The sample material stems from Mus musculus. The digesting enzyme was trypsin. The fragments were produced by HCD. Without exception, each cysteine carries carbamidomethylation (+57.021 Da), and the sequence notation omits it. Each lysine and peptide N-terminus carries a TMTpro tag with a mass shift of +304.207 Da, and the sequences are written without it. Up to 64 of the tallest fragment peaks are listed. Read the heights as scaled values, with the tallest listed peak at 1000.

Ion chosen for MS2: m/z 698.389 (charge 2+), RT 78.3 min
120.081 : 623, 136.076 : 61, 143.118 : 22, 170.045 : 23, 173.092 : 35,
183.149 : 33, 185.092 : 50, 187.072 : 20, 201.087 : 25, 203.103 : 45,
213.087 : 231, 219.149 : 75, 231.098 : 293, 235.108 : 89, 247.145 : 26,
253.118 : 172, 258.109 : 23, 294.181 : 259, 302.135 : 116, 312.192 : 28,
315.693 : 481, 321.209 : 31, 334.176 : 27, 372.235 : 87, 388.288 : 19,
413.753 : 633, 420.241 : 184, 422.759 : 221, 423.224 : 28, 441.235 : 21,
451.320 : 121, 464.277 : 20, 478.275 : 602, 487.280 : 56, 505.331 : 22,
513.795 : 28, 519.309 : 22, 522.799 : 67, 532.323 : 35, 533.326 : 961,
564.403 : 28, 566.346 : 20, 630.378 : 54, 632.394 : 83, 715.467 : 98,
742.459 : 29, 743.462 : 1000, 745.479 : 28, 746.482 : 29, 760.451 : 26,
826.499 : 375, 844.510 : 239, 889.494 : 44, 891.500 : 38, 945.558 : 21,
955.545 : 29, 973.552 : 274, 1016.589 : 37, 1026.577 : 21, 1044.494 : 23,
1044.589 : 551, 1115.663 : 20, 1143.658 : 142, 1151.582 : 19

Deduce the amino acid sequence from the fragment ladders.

For the precursor at m/z 698.389 in charge state 2+, the neutral mass is 1394.763 Da.

With a proton (1.007) as the starting point, the b ladder from the N-terminus reads:
b1 420.241: +419.234 = D with the terminal +304.21
b2 533.326: +113.085 = L/I
b3 630.378: +97.052 = P
b4 743.462: +113.084 = L/I
b5 844.510: +101.048 = T
b6 973.552: +129.042 = E
b7 1044.589: +71.037 = A
b8 1143.658: +99.069 = V
The whole peptide (MH+ - H2O) lies 234.10 above the last b ion, matching a gap consistent with A + Y, or F + S, or H + P

These singly charged ions give only part of the sequence: DLPLTEAV{234.10}. Any L could be I.

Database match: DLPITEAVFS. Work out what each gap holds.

- FS: calculated 234.100, observed 234.10
Calculated mass 1394.762 Da; observed 1394.763 Da.

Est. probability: 0.99
Peak identities:
y(2): 253.118
y(4): 423.224
b(1): 420.241
b(2): 533.326
b(3): 630.378
b(4): 743.462
b(5): 844.510
b(6): 973.552
b(7): 1044.589
b(8): 1143.658
y(2)-18: 235.108
y(3)-18: 334.176
b(5)-18: 826.499
b(6)-18: 955.545
b(7)-18: 1026.577
a(2): 505.331
a(4): 715.467
a(6): 945.558
a(7): 1016.589
a(8): 1115.663
int(EA-28): 173.092
int(EA): 201.087
int(TE-28): 203.103
int(TE-18): 213.087
int(VF-28): 219.149
int(TE): 231.098
int(VF): 247.145
int(PIT-18): 294.181
int(TEA): 302.135
int(PIT): 312.192
int(PITE): 441.235
F immonium: 120.081